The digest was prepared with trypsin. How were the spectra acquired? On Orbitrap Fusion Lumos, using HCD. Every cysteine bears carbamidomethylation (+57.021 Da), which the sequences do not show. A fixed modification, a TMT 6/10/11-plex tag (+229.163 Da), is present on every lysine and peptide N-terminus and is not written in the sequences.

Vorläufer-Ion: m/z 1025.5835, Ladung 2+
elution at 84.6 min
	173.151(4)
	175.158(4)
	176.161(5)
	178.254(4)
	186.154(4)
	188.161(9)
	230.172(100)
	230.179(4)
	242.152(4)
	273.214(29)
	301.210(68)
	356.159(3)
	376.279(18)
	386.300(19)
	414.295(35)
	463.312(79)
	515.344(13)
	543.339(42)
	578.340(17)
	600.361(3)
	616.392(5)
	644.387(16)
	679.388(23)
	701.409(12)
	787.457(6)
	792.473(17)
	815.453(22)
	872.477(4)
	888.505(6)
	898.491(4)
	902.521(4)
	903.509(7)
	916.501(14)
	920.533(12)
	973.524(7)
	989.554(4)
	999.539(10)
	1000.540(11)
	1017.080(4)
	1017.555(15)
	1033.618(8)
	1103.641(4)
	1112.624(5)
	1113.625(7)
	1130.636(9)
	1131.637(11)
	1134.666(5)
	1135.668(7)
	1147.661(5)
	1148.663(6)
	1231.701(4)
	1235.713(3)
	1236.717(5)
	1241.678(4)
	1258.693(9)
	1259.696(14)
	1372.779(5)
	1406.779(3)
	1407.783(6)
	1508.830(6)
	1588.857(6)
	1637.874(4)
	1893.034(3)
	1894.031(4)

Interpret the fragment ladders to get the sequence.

In neutral form, the 2+ precursor at m/z 1025.5835 has a mass of 2049.152 Da.

In the y series, reading runs from the C-terminus and begins at water plus a proton (19.018):
y1 376.279: +357.261 = K(+229.16)
y2 463.312: +87.033 = S
y3 578.340: +115.028 = D
y4 679.388: +101.048 = T
y5 792.473: +113.085 = L/I
y6 920.533: +128.060 = Q
y7 1033.618: +113.085 = L/I
y8 1134.666: +101.048 = T
y9 1235.713: +101.047 = T
y11 1406.779: +171.066 = a mass that would fit G + N
Remaining mass between the last y ion and MH+: 643.38 = a stretch of undetermined residues

Starting from a proton (1.007), the b series reads from the N-terminus:
b1 301.210: +300.203 = A with the terminal +229.16
b2 414.295: +113.085 = L/I
b3 543.339: +129.044 = E
b4 644.387: +101.048 = T
b5 701.409: +57.022 = G
b6 815.453: +114.044 = N
b7 916.501: +101.048 = T
b8 1017.555: +101.054 = T
b9 1130.636: +113.081 = L/I
b10 1258.693: +128.057 = Q

The assignment is AIETGNTTLQLTDSK, and calculation gives its mass as 2049.136 Da. Note that the steps do not separate L from I.

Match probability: 99%
Fragment ions:
- 230.172: cleaved tag
- 463.312: y2+
- 301.210: b1+
- 543.339: b3+
- 414.295: b2+
- 273.214: a1+
- 679.388: y4+
- 815.453: b6+
- 386.300: a2+
- 376.279: y1+
- 792.473: y5+
- 578.340: y3+
- 644.387: b4+
- 1017.555: b8+
- 916.501: b7+
- 515.344: a3+
- 920.533: y6+
- 701.409: b5+
- 1131.637: b9+ M+1
- 1000.540: b8-H2O+ M+1
- 999.539: b8-H2O+
- 1130.636: b9+
- 1258.693: b10+
- 1033.618: y7+
- 903.509: y6-NH3+
- 1113.625: b9-H2O+ M+1
- 1135.668: y8+ M+1
- 787.457: a6+
- 888.505: a7+
- 616.392: a4+
- 1134.666: y8+
- 1112.624: b9-H2O+
- 898.491: b7-H2O+
- 242.152: int(LQ)
- 1017.080: precursor-NH3++
- 989.554: a8+
- 902.521: y6-H2O+
- 1241.678: b10-NH3+
- 1406.779: y11+
- 1235.713: y9+